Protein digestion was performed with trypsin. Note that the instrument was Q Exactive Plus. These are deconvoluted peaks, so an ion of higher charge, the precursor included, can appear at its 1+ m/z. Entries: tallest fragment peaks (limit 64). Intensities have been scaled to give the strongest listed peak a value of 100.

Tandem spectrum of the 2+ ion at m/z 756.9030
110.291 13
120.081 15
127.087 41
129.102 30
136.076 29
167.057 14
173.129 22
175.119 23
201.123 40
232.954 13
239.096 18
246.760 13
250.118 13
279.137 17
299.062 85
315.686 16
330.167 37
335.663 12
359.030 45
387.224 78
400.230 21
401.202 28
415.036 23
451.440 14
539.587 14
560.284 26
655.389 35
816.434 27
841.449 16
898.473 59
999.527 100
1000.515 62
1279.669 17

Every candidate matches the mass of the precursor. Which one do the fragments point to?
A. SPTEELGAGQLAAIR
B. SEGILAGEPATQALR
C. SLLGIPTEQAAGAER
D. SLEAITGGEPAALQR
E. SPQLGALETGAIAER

D

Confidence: 0.99
Peak labels: 173.129 is a2; 175.119 is y1; 201.123 is b2; 330.167 is b3; 401.202 is b4; 655.389 is y6; 841.449 is y8; 898.473 is y9; 999.527 is y10